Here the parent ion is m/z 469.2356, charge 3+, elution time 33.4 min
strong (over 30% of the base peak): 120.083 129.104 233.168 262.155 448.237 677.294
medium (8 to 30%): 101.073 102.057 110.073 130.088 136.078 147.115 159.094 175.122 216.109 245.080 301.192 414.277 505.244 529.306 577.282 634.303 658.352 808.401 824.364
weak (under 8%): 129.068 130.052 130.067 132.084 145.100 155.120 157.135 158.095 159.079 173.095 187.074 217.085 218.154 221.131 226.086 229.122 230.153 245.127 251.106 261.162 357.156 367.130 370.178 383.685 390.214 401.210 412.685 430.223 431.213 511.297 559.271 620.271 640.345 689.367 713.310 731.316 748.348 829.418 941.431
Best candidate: KTALDENGEWSR, 99%
Formula: C59H92N18O22 | Protein's organism: Brochothrix thermosphacta | Residues the ladder does not order: K1-T2
Fragment annotation:
| m/z | ion |
|---|---|
| 102.057 | imm. E |
| 145.100 | internal-TA-CO |
| 158.095 | y1-NH3 |
| 159.079 | internal-GE-CO |
| 159.094 | imm. W |
| 173.095 | internal-TA |
| 175.122 | y1 |
| 187.074 | internal-GE |
| 216.109 | y3-NH3^2+ |
| 217.085 | internal-DE-CO |
| 229.122 | internal-LD |
| 230.153 | b2 |
| 245.080 | internal-DE |
| 245.127 | y2-NH3 |
| 262.155 | y2 |
| 301.192 | b3 |
| 401.210 | internal-TALD |
| 414.277 | b4 |
| 430.223 | y3-H2O |
| 431.213 | y3-NH3 |
| 448.237 | y3 |
| 511.297 | b5-H2O |
| 529.306 | b5 |
| 559.271 | y4-H2O |
| 577.282 | y4 |
| 634.303 | y5 |
| 640.345 | b6-H2O |
| 658.352 | b6 |
| 731.316 | y6-NH3 |
| 748.348 | y6 |
| 829.418 | b8 |
| 941.431 | b9-NH3 |

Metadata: Sample details: material: bacterial cells; medium: meat simulation medium; time: exponential growth phase. The proteins underwent trypsin digestion. Precursors were fragmented using HCD; instrument: Q Exactive HF-X.